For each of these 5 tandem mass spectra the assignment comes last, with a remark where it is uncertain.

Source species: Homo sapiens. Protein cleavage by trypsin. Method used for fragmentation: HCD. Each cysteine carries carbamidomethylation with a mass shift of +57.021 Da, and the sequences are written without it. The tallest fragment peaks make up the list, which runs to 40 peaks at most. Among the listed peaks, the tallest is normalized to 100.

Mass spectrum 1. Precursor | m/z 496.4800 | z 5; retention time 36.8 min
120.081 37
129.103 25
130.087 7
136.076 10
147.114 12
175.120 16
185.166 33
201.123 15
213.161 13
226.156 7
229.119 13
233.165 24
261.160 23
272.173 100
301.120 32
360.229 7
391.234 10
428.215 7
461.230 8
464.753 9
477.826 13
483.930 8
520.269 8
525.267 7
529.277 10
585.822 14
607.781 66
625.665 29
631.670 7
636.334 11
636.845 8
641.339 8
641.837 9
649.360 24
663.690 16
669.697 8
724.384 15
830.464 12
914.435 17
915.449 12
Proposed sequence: VLFLIPKN[Deamidated]SPPTLEGQHSKPFK - strong
Chemical formula: C117H184N28O31
Labelled peaks: 120.081 [imm(F)]; 129.103 [y1-H2O]; 130.087 [y1-NH3]; 147.114 [y1]; 185.166 [a2]; 213.161 [b2]; 360.229 [b3]; 391.234 [y3]; 428.215 [internal PKN[Deamidated]S]; 464.753 [y8^2+]; 520.269 [y9-H2O^2+]; 525.267 [internal PKN[Deamidated]SP]; 529.277 [y9^2+]; 585.822 [y10^2+]; 631.670 [y17^3+]; 724.384 [y13-H2O^2+]

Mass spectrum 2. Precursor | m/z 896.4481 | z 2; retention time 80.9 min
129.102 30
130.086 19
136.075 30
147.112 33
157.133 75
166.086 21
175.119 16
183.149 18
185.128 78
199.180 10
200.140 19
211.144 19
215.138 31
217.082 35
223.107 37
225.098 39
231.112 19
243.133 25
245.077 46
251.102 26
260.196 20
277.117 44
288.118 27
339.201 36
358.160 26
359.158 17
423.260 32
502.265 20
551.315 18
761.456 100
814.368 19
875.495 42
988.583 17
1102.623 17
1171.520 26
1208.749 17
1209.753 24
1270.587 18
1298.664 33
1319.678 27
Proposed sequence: ALTDAGCNLNPLQYIK as its M+1 isotope - moderate / ALTDAGCN[Deamidated]LNPLQYIK - very weak
The extra dalton could be deamidation or an isotope peak.
Labelled peaks (first sequence): 129.102 [y1-H2O]; 130.086 [y1-NH3]; 136.075 [imm(Y)]; 147.112 [y1]; 157.133 [a2]; 183.149 [internal PL-CO]; 185.128 [b2]; 211.144 [internal PL]; 215.138 [internal LT]; 217.082 [internal TD]; 260.196 [y2]; 288.118 [internal TDA]; 339.201 [internal PLQ]; 423.260 [y3]; 502.265 [internal PLQY]; 551.315 [y4]; 761.456 [y6]; 875.495 [y7]; 988.583 [y8]; 1102.623 [y9]; 1319.678 [y11]

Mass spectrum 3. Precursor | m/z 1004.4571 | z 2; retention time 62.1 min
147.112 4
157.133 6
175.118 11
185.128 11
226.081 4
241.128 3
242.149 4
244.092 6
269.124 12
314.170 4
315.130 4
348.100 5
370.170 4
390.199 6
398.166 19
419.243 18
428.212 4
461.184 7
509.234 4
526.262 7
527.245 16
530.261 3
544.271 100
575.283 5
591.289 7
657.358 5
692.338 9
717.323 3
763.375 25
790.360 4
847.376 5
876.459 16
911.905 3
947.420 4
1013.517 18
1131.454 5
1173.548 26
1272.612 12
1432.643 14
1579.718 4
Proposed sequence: LAENFCVCHLATGDMLR as its M+1 isotope - strong
Chemical formula: C84H135N25O26S3
Labelled peaks: 157.133 [a2]; 175.118 [y1]; 185.128 [b2]; 226.081 [internal EN-H2O]; 244.092 [internal EN]; 314.170 [b3]; 315.130 [internal AEN]; 419.243 [y3]; 428.212 [b4]; 575.283 [b5]; 591.289 [y5]; 692.338 [y6]; 763.375 [y7]; 790.360 [y13^2+]; 847.376 [y14^2+]; 876.459 [y8]; 911.905 [y15^2+]; 947.420 [y16^2+]; 1013.517 [y9]; 1173.548 [y10]; 1272.612 [y11]; 1432.643 [y12]; 1579.718 [y13]

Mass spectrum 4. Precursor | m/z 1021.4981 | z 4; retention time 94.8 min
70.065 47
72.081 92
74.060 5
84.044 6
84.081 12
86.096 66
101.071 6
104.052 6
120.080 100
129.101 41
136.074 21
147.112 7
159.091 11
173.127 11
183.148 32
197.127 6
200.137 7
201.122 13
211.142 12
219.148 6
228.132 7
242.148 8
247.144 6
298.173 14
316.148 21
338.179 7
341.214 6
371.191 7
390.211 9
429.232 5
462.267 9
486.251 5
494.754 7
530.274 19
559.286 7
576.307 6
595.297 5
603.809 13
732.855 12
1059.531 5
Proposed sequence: KIGYNPDTVAFVPISGWNGDNMLEPSANM[Oxidation]PWFKGWK - weak
Labelled peaks: 70.065 [imm(P)]; 72.081 [imm(V)]; 74.060 [y1^2+]; 84.044 [imm(E-H2O)]; 84.081 [imm(K-NH3)]; 86.096 [imm(L/I)]; 104.052 [imm(M)]; 120.080 [imm(F)]; 129.101 [y1-H2O]; 136.074 [imm(Y)]; 147.112 [y1]; 159.091 [imm(W)]; 173.127 [internal TV-CO]; 183.148 [internal PI-CO]; 197.127 [internal VP]; 201.122 [internal TV]; 211.142 [internal PI]; 219.148 [internal FV-CO]; 247.144 [internal FV]; 298.173 [internal PIS]; 316.148 [internal DTV]; 390.211 [y3]; 462.267 [b4]; 494.754 [b9^2+]; 530.274 [b10^2+]; 559.286 [b5-NH3]; 576.307 [b5]; 595.297 [b11-NH3^2+]; 603.809 [b11^2+]; 732.855 [y12^2+]; 1059.531 [b10]

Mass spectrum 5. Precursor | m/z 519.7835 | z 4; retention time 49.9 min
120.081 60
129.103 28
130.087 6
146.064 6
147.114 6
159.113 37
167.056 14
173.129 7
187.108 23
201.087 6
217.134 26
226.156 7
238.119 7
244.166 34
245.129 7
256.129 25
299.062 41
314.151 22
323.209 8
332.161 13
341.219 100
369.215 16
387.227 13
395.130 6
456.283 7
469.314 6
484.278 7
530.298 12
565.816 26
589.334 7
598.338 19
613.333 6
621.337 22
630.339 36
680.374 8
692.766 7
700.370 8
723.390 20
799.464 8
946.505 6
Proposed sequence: VSSLPFSVEALM[Oxidation]SDKKPPK - very strong
Chemical formula: C93H154N22O29S
Labelled peaks: 120.081 [imm(F)]; 129.103 [y1-H2O]; 130.087 [y1-NH3]; 147.114 [y1]; 159.113 [a2]; 187.108 [b2]; 201.087 [internal EA]; 217.134 [internal PF-CO]; 226.156 [y2-H2O]; 244.166 [y2]; 245.129 [internal PF]; 256.129 [b3-H2O]; 314.151 [internal PFS-H2O]; 323.209 [y3-H2O]; 332.161 [internal PFS]; 341.219 [y3]; 369.215 [b4-H2O]; 387.227 [b4]; 456.283 [a5]; 469.314 [y4]; 484.278 [b5]; 530.298 [y9^2+]; 565.816 [y10^2+]; 598.338 [y11-CH4SO^2+]; 613.333 [b6-H2O]; 621.337 [y11-H2O^2+]; 630.339 [y11^2+]; 700.370 [b7-H2O]; 723.390 [y13^2+]; 799.464 [y7]